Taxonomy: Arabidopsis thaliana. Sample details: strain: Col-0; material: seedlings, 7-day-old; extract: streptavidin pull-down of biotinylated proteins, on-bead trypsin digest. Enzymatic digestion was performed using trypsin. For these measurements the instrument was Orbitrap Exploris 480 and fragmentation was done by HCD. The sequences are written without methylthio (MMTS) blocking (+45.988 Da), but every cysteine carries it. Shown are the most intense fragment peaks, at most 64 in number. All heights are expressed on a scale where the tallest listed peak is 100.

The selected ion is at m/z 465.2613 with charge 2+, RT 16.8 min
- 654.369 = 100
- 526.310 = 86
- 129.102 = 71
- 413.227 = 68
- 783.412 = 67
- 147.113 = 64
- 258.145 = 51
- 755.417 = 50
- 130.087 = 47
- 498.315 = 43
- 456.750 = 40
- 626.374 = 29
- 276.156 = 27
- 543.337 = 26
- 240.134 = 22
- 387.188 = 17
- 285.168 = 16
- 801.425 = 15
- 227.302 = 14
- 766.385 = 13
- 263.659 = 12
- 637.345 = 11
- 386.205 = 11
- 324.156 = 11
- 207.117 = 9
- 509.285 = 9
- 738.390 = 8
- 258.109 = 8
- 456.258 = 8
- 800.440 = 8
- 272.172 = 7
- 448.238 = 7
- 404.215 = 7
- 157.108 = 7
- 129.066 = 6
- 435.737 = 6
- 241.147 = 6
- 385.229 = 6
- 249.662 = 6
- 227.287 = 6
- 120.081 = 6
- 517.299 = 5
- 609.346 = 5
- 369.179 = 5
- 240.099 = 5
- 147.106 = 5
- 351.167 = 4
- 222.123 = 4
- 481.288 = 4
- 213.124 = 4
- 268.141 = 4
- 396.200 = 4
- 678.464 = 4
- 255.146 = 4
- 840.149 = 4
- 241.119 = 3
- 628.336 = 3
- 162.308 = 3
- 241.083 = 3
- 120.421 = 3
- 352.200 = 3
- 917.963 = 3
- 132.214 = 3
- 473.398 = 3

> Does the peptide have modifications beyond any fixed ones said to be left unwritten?
No, nothing to report.

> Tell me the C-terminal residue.
Lysine (K)

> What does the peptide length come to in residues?
The peptide has 7 residues.

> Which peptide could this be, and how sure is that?
* RQQLQEK | 99%

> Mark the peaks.
147.113 is y1+ +K; 276.156 is y2+ +E; 404.215 is y3+ +Q; 517.299 is y4+ +L; 285.168 is b2+ +RQ; 413.227 is b3+ +Q; 526.310 is b4+ +L; 263.659 is b4++; 654.369 is b5+ +Q; 783.412 is b6+ +E; 129.102 is y1-H2O+; 130.087 is y1-NH3+; 258.145 is y2-H2O+; 386.205 is y3-H2O+; 387.188 is y3-NH3+; 628.336 is y5-NH3+; 268.141 is b2-NH3+; 396.200 is b3-NH3+; 509.285 is b4-NH3+; 255.146 is b4-NH3++; 637.345 is b5-NH3+; 766.385 is b6-NH3+; 385.229 is a3+; 498.315 is a4+; 626.374 is a5+; 755.417 is a6+; 456.258 is prec-H2O++; 456.750 is prec-NH3++; 240.099 is int. QE-H2O; 258.109 is int. QE

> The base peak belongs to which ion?
The ion b5+ accounts for m/z 654.369: the first 5 residues (RQQLQ), charge 1+.

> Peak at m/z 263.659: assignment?
The peak at m/z 263.659 is the ion b4++, which here means the first 4 residues (RQQL), charge 2+.

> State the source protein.
Protein ROOT HAIR DEFECTIVE 3 (RHD3, P93042), residues 352 to 358; the same sequence is also encoded elsewhere (other genes: 2).

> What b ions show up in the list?
b2, b3, b4, b5 and b6.